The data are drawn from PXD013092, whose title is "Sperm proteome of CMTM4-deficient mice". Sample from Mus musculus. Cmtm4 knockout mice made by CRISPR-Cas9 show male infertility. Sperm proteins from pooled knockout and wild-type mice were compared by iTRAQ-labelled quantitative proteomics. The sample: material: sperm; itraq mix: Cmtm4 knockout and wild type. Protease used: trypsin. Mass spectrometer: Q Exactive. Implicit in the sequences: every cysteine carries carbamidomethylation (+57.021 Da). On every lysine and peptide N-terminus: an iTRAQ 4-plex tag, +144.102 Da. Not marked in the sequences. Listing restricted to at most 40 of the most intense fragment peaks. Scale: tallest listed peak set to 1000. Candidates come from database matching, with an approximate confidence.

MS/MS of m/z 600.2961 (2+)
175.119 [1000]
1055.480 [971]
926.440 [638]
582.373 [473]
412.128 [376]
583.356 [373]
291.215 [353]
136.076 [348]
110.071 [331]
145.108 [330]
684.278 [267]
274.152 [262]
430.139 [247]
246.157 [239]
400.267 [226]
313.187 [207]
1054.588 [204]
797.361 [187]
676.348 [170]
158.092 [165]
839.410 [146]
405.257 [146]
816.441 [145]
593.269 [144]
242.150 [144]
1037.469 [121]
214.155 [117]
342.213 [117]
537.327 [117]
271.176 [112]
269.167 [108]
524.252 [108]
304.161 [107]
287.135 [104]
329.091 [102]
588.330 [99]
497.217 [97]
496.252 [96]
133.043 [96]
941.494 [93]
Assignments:
y1+ 175.12
y2+ 304.16
y5+ 676.35
y6+ 839.41
y7+ 926.44
b1+ 274.15
b3+ 524.25
b4+ 684.28
b5+ 797.36
y1-NH3+ 158.09
y2-NH3+ 287.14
a1+ 246.16
a3+ 496.25
imm(C(cam)) 133.04
imm(Y) 136.08
tag ion 145.11
Top hit: ESYCLVER
Probability: 99%
Mods: only the fixed ones
Precursor mass error: +0.2 ppm
Share of listed intensity explained: 44%
Bond coverage: 7 of 7
Species: Mus musculus
Neutral mass: 1198.578 Da